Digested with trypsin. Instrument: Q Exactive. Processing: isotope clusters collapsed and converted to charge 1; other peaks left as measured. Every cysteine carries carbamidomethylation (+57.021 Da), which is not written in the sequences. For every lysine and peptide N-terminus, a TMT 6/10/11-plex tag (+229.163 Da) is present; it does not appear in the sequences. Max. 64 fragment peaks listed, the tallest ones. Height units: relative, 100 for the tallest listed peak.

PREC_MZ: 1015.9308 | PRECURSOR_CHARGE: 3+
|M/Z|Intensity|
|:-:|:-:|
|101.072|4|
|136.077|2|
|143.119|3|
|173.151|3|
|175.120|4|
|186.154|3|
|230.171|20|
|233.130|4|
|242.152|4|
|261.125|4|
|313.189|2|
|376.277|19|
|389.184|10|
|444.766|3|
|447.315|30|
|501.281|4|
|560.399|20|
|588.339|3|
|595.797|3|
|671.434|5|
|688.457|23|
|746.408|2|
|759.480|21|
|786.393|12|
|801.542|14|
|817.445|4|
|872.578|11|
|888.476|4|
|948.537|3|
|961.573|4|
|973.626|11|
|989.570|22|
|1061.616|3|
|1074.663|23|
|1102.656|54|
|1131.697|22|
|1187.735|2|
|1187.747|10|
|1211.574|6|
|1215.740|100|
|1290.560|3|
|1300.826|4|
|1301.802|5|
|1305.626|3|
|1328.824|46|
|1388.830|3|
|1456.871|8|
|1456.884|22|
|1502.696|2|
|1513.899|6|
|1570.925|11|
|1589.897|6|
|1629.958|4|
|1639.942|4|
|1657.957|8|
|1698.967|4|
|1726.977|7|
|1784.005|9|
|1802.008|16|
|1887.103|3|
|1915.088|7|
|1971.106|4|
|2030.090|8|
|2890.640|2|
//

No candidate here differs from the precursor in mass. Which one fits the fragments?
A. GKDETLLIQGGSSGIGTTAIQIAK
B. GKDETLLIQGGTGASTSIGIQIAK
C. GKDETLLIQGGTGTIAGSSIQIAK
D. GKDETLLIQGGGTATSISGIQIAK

A, that is, GKDETLLIQGGSSGIGTTAIQIAK.

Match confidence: very high, 99%
Peak assignments: 101.072 (immonium Q) | 230.171 (intact tag) | 242.152 (int. IQ) | 313.189 (int. AIQ) | 376.277 (y1) | 444.766 (b4²⁺) | 447.315 (y2) | 560.399 (y3) | 671.434 (y4-NH3) | 688.457 (y4) | 759.480 (b3) | 801.542 (y5) | 872.578 (y6) | 961.573 (a5) | 973.626 (y7) | 989.570 (b5) | 1074.663 (a6) | 1102.656 (b6) | 1131.697 (y9) | 1187.747 (a7) | 1215.740 (b7) | 1300.826 (a8) | 1301.802 (y11) | 1328.824 (b8) | 1388.830 (y12) | 1456.884 (b9) | 1513.899 (b10) | 1570.925 (b11) | 1589.897 (y15) | 1629.958 (a12) | 1639.942 (b12-H2O) | 1657.957 (b12) | 1726.977 (b13-H2O) | 1784.005 (b14-H2O) | 1802.008 (b14) | 1887.103 (a15) | 1915.088 (b15)